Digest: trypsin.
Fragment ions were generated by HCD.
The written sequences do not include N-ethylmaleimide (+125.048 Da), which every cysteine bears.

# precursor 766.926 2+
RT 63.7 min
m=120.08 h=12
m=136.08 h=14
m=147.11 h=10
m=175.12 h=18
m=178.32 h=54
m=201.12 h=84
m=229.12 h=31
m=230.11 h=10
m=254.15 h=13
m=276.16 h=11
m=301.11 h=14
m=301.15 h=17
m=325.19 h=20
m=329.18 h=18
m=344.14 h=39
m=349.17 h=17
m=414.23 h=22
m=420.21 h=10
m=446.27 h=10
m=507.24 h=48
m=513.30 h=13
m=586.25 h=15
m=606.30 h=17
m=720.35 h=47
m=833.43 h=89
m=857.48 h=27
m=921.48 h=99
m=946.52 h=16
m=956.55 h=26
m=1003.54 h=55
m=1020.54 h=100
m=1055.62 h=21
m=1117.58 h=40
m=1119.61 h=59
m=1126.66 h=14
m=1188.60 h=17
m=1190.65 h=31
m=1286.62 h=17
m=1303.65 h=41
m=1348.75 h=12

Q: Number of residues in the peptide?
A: The peptide has 15 residues.

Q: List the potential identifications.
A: LASAAVVSQM[Oxidation]LGLTR
Conf.: high

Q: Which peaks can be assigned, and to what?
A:
175.12	y1
276.16	y2
446.27	y4
921.48	y8
1020.54	y9
1119.61	y10
1190.65	y11
414.23	b5
513.30	b6
857.48	y8-CH4SO
956.55	y9-CH4SO
1055.62	y10-CH4SO
1126.66	y11-CH4SO
254.15	b3-H2O
325.19	b4-H2O
230.11	int(ASA)
301.15	int(ASAA)
329.18	int(SAAV)

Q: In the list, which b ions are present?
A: b5 and b6.

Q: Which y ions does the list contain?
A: y1, y2, y4, y8, y9, y10 and y11.

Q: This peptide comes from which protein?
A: RHTO0S14e03554g1_1 (RHTO0S_14e03554g, A0A061BBU3, Rhodotorula toruloides), residues 236 to 250; the same sequence is also encoded elsewhere (other genes: 3).

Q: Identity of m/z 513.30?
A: The peak at m/z 513.30 is assigned to b6, which represents the first 6 residues (LASAAV), charge 1+.